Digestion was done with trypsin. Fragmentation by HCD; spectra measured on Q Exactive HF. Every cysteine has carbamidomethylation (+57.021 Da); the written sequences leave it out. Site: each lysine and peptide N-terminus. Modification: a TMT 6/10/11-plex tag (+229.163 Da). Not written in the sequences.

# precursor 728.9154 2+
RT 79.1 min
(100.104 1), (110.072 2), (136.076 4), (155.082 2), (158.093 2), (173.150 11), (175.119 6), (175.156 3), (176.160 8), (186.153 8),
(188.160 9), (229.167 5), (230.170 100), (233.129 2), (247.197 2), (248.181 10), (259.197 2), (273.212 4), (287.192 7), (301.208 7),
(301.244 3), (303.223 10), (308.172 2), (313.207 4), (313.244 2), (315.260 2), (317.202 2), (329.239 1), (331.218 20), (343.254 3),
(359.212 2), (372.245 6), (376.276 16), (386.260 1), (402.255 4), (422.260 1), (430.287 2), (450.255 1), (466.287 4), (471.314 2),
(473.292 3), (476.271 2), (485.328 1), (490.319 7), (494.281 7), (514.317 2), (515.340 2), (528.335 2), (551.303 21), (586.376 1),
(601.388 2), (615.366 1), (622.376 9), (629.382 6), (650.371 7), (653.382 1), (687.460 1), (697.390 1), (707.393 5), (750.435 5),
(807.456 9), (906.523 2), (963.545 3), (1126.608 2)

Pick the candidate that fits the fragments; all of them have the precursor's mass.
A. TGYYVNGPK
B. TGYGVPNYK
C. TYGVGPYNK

C, that is, TYGVGPYNK.

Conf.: 0.99
Identified fragments: 136.08: immonium Y, 230.17: intact tag, 303.22: a1, 331.22: b1, 376.28: y1, 466.29: a2, 473.29: y2-NH3, 476.27: b2-H2O, 490.32: y2, 494.28: b2, 551.30: b3, 622.38: a4, 650.37: b4, 653.38: y3, 707.39: b5, 750.44: y4, 807.46: y5, 906.52: y6, 963.55: y7, 1126.61: y8